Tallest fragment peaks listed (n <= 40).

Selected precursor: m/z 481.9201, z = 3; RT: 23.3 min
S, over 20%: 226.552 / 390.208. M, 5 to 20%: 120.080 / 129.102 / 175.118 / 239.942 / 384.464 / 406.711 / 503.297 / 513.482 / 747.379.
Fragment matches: y1 +R (175.118), y3 +SQ (390.208), y4 +I (503.297), b7²⁺ (406.711), immonium F (120.080)
Candidates, best first:
  HRIGSFNEISQR | probable, 90%
Elemental formula: C61H98N22O19
Monoisotopic mass: 1442.7379 Da
Precursor error: +0.4 ppm
Matched intensity: 32%
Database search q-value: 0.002
Source protein: Flavin-dependent thymidylate synthase (thyX, A0ABX5QUC6)
Position in protein: 80-91
Taxon: Fervidobacterium changbaicum
Neutral mass: 1442.738 Da
Residues the ladder does not order: H1-N7, S10-Q11

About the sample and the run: Species: Fervidobacterium changbaicum. The sample: strain: CBS-1; genome: CP026721. Proteins were cut into peptides with trypsin. The data come from Orbitrap Exploris 480.